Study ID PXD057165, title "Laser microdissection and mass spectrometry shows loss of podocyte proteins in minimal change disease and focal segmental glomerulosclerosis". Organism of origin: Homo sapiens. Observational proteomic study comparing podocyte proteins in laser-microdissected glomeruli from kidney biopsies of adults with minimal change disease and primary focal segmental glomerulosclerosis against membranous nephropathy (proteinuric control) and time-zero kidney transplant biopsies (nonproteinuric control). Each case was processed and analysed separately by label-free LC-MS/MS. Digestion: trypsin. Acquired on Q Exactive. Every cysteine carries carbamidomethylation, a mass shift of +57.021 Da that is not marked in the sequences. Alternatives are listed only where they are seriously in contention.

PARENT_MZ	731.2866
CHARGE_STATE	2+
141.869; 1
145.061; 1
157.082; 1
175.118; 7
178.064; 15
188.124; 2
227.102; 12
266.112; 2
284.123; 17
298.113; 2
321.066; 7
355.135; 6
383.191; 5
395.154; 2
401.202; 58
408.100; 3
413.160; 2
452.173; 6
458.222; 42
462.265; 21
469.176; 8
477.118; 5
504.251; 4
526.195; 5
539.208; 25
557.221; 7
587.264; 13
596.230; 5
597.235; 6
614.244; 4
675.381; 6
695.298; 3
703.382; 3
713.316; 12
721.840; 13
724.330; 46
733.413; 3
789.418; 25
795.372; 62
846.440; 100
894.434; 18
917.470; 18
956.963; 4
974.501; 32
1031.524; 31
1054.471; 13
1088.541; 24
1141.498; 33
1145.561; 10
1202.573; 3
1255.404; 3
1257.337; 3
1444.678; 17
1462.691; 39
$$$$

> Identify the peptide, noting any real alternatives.
CCSCVAGYTGNGR
ID confidence: 0.99
Close rivals: none close

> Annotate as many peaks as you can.
- y8, 795.372
- y7, 724.330
- y11, 1141.498
- y9, 894.434
- y10, 1054.471
- b2, 321.066
- y1, 175.118
- y5, 504.251
- b3, 408.100

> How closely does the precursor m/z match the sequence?
Calculated m/z: 731.2870; error: -0.6 ppm.